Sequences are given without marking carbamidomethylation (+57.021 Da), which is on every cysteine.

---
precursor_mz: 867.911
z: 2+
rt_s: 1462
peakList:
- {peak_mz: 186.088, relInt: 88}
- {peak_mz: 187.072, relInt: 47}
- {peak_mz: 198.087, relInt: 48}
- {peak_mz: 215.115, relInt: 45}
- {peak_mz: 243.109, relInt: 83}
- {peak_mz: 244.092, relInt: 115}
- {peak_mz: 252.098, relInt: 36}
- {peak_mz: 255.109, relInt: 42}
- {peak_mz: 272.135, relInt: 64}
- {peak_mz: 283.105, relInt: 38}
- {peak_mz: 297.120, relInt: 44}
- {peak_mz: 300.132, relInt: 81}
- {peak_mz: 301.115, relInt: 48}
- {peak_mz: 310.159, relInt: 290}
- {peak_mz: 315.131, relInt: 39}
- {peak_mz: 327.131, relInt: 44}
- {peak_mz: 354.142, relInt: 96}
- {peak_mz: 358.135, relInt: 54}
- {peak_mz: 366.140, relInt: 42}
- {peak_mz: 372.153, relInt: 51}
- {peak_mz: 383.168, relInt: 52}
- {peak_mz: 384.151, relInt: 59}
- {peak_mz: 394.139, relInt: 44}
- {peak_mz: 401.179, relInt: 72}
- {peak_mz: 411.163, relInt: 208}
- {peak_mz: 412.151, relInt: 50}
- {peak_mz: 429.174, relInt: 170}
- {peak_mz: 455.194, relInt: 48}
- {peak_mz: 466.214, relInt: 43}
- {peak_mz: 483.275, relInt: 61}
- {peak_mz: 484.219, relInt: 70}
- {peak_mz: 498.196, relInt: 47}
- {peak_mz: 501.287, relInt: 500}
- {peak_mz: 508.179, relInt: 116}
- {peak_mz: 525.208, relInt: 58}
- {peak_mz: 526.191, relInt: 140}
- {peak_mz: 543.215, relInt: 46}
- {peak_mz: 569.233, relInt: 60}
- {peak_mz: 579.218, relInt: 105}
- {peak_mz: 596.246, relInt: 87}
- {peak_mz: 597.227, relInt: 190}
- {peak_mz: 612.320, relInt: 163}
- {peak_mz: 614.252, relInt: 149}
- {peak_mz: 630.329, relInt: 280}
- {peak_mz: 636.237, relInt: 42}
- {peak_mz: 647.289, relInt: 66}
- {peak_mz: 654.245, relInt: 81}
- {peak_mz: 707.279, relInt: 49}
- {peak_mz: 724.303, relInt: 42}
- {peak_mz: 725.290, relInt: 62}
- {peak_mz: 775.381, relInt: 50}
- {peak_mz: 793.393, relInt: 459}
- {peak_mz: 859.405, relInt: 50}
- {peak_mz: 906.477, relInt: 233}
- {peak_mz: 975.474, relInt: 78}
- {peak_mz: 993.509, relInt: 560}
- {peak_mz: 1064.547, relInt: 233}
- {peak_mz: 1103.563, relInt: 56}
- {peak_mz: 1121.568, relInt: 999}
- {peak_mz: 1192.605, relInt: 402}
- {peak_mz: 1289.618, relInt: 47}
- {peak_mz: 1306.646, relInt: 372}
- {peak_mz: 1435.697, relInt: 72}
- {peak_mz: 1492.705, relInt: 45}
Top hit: GGAGGENAGASLYEK(+226.08)K
Assignment confidence: 85%
Other possibilities: GGAGGENAGASLYEKK(+226.08), 5%
Modifications: biotinylation on K15 | Molecular formula: C73H115N21O26S | Monoisotopic mass: 1733.8043 Da | Observed mass: 1733.807 Da
Explained peaks (best match):
- 501.287: y2 +K(+226.08)K
- 630.329: y3 +E
- 793.393: y4 +Y
- 906.477: y5 +L
- 993.509: y6 +S
- 1064.547: y7 +A
- 1121.568: y8 +G
- 1192.605: y9 +A
- 1306.646: y10 +N
- 1435.697: y11 +E
- 1492.705: y12 +G
- 186.088: b3 +GGA
- 243.109: b4 +G
- 300.132: b5 +G
- 429.174: b6 +E
- 543.215: b7 +N
- 614.252: b8 +A
- 483.275: y2-H2O
- 612.320: y3-H2O
- 775.381: y4-H2O
- 1103.563: y8-H2O
- 1289.618: y10-NH3
- 411.163: b6-H2O
- 525.208: b7-H2O
- 526.191: b7-NH3
- 596.246: b8-H2O
- 597.227: b8-NH3
- 654.245: b9-NH3
- 724.303: b10-H2O
- 725.290: b10-NH3
- 215.115: a4
- 272.135: a5
- 401.179: a6
- 859.405: precursor-NH3++
- 187.072: int. GE
- 244.092: int. EN
- 283.105: int. GEN-H2O
- 297.120: int. ENA-H2O
- 301.115: int. GEN
- 315.131: int. ENA
- 358.135: int. GGEN
- 372.153: int. GENA
- 647.289: int. YEK(+226.08)

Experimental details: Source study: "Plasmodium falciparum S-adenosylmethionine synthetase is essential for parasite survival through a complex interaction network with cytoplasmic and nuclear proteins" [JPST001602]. Experimental condition: organism: Plasmodium falciparum; strain: NF54; extract: streptavidin pull-down of biotinylated proteins; method: nanoLC-MS/MS Orbitrap Exploris 480 DDA positive mode. Enzyme used for proteolysis: trypsin. Fragmentation type: HCD.